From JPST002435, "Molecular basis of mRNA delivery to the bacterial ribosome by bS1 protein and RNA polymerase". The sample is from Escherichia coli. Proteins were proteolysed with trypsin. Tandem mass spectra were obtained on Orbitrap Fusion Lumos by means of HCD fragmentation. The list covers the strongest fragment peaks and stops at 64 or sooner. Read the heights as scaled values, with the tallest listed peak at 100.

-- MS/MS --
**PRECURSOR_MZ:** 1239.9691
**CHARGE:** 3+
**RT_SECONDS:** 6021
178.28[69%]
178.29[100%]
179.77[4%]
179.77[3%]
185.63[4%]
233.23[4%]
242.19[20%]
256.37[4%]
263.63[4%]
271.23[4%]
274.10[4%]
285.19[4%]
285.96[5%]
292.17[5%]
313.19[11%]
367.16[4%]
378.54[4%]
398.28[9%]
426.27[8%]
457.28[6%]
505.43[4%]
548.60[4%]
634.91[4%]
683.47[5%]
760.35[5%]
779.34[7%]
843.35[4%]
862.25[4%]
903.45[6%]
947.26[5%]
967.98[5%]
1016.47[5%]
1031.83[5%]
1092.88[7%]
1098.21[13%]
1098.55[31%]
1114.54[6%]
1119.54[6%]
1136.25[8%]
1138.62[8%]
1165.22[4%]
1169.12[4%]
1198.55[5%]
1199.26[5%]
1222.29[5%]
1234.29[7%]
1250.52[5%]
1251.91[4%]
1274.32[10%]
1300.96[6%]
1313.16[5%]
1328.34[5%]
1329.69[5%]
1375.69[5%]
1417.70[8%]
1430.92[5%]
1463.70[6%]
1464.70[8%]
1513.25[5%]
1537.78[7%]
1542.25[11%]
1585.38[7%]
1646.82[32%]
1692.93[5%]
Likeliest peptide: AAGLLPLGVEGENSADWIVVDLGDVIVHVMQEESR
Assignment confidence: 60%
Annotation:
285.19  a4
313.19  b4
398.28  a5
426.27  b5
779.34  y6
1114.54  y9
1234.29  parent-NH3^3+
1463.70  y26^2+
1513.25  y27^2+
1646.82  y30^2+